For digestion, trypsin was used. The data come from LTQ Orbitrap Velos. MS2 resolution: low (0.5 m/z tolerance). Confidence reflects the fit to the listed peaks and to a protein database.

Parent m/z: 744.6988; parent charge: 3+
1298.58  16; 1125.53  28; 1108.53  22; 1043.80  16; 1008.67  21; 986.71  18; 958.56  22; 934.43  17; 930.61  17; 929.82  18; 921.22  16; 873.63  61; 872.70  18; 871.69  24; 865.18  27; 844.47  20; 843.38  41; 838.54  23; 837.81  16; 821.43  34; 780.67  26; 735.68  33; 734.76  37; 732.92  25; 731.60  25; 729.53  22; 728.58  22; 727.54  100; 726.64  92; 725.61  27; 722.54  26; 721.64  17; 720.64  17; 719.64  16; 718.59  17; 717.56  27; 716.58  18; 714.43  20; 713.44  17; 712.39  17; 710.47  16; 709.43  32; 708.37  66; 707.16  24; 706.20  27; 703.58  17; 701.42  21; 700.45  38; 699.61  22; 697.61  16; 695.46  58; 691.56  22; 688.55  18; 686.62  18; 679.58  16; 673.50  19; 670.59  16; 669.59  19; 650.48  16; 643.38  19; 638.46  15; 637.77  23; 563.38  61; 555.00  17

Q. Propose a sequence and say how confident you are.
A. EMLIADGIDPNELLNSM[+15.9949]AAAK (0.99)

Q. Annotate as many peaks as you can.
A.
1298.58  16 b12; 1125.53  28 none; 1108.53  22 none; 1043.80  16 none; 1008.67  21 none; 986.71  18 y19(2+); 958.56  22 b9; 934.43  17 y9; 930.61  17 none; 929.82  18 none; 921.22  16 none; 873.63  61 y17(2+); 872.70  18 none; 871.69  24 none; 865.18  27 none; 844.47  20 b8 iso1; 843.38  41 b8; 838.54  23 none; 837.81  16 none; 821.43  34 y8; 780.67  26 y15(2+); 735.68  33 none; 734.76  37 none; 732.92  25 none; 731.60  25 none; 729.53  22 none; 728.58  22 none; 727.54  100 none; 726.64  92 none; 725.61  27 none; 722.54  26 none; 721.64  17 none; 720.64  17 none; 719.64  16 none; 718.59  17 none; 717.56  27 none; 716.58  18 none; 714.43  20 none; 713.44  17 none; 712.39  17 b7-18; 710.47  16 none; 709.43  32 y7 iso1; 708.37  66 y7; 707.16  24 none; 706.20  27 none; 703.58  17 none; 701.42  21 none; 700.45  38 none; 699.61  22 none; 697.61  16 none; 695.46  58 y13(2+); 691.56  22 none; 688.55  18 none; 686.62  18 none; 679.58  16 none; 673.50  19 b6; 670.59  16 none; 669.59  19 none; 650.48  16 none; 643.38  19 none; 638.46  15 none; 637.77  23 y12(2+); 563.38  61 none; 555.00  17 none

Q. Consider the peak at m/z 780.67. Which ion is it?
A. The peak at m/z 780.67 comes from y15(2+), that is, the last 15 residues (GIDPNELLNSMAAAK), charge 2+.

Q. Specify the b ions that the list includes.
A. b6, b8, b9 and b12.

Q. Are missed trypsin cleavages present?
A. None present.